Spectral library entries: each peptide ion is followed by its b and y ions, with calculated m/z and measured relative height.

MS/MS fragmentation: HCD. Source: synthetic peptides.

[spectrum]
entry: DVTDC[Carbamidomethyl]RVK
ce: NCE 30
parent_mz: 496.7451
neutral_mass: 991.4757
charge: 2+
MZ Abundance Annotation
147.1128 11 y1
215.1026 38 b2
281.6601 8 y4(2+)
316.1503 7 b3
339.1736 6 y5(2+)
389.6974 86 y6(2+)
439.2317 34 y7(2+)
562.3130 40 y4
677.3399 34 y5
747.3090 3 b6
778.3876 100 y6
846.3774 6 b7

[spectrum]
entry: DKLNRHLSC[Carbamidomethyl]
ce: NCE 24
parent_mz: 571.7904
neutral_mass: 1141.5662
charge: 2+
MZ Abundance Annotation
179.0485 29 y1
244.1292 22 b2
266.0805 71 y2
357.2133 14 b3
379.1646 17 y3
382.7117 3 b6(2+)
439.2538 63 b7(2+)
450.2294 15 y7(2+)
471.2562 3 b4
482.7698 100 b8(2+)
514.2769 100 y8(2+)
516.2235 12 y4
627.3573 12 b5
672.3246 6 y5
764.4162 20 b6
786.3676 27 y6
877.5002 42 b7
899.4516 37 y7
964.5323 4 b8

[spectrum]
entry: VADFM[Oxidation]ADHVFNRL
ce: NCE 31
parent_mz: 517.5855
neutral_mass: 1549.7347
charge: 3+
MZ Abundance Annotation
132.1019 8 y1
171.1128 33 b2
286.1397 8 b3
288.2030 3 y2
393.2245 7 y6(2+)
402.2459 9 y3
433.2082 1 b4
450.7379 3 y7(2+)
486.2565 8 y8(2+)
549.3143 29 y4
559.7742 24 y9(2+)
633.3084 41 y10(2+)
648.3828 18 y5
690.8219 94 y11(2+)
726.3405 100 y12(2+)
785.4417 20 y6
900.4686 12 y7
903.3665 2 b8
971.5057 14 y8
1118.5411 2 y9

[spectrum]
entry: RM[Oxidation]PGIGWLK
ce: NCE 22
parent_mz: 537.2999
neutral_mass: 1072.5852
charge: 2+
MZ Abundance Annotation
147.1128 82 y1
260.1969 49 y2
304.1438 14 b2
407.7051 30 b7(2+)
446.2762 6 y3
464.2471 19 b8(2+)
503.2976 12 y4
571.3021 17 b5
628.3235 20 b6
770.4559 11 y7
814.4028 71 b7
917.4913 10 y8
927.4869 100 b8

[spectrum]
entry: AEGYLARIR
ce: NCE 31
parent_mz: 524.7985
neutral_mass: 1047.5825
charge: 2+
MZ Abundance Annotation
175.1190 28 y1
201.0870 23 b2
258.1085 13 b3
258.1743 1 y4(2+)
288.2030 6 y2
396.2480 6 y6(2+)
421.1718 6 b4
424.7587 100 y7(2+)
444.3041 2 y3
489.2800 13 y8(2+)
515.3412 9 y4
628.4253 10 y5
761.3940 11 b7
848.5101 11 y7
874.4781 48 b8
977.5527 1 y8